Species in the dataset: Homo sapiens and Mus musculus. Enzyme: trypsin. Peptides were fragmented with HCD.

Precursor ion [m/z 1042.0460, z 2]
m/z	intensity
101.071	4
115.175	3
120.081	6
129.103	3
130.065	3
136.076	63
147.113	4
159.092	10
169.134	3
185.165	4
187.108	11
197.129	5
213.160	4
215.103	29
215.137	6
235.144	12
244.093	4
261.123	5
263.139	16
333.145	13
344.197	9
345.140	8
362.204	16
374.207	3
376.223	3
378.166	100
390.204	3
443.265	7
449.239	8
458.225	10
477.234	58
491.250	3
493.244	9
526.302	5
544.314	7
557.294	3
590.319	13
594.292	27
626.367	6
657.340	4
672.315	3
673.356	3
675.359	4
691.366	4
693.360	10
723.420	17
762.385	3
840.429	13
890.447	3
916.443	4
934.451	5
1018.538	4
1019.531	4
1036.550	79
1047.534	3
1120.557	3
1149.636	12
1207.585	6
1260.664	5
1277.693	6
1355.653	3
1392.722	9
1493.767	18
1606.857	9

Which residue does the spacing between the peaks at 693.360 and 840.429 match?
Between the peaks lies a gap of 147.069, matching phenylalanine (F), for which the residue mass is 147.068.

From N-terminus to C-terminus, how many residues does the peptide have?
Peptide length = 18 residues.

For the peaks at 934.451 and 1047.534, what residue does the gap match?
Subtraction gives 113.083, which matches the residue mass of leucine or isoleucine (L/I) (113.084).

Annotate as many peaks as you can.
147.11  y(1)
362.20  y(3)
493.24  y(4)
594.29  y(5)
693.36  y(6)
840.43  y(7)
1036.55  y(9)
1149.64  y(10)
1277.69  y(11)
1392.72  y(12)
1493.77  y(13)
1606.86  y(14)
215.10  b(2)
378.17  b(3)
477.23  b(4)
590.32  b(5)
691.37  b(6)
934.45  b(8)
1047.53  b(9)
129.10  y(1)-H2O
344.20  y(3)-H2O
1018.54  y(9)-H2O
1019.53  y(9)-NH3
1260.66  y(11)-NH3
673.36  b(6)-H2O
916.44  b(8)-H2O
187.11  a(2)
449.24  a(4)
169.13  internal PV-CO
185.17  internal VI-CO
197.13  internal PV
213.16  internal VI
215.14  internal IT
235.14  internal VY-CO
244.09  internal DQ
263.14  internal VY
345.14  internal TDQ
376.22  internal YVI
443.27  internal PVFV
458.23  internal ITDQ
544.31  internal PVFVT
101.07  imm(Q)
120.08  imm(F)
136.08  imm(Y)

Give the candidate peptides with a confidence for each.
DVYVITDQIPVFVTMSQK
Est. probability: 0.99

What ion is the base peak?
The ion b(3) gives the peak at m/z 378.166; it corresponds to the first 3 residues (DVY), charge 1+.

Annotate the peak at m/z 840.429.
The ion y(7) gives the peak at m/z 840.429; it corresponds to the last 7 residues (FVTMSQK), charge 1+.

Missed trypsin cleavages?
Count: 0.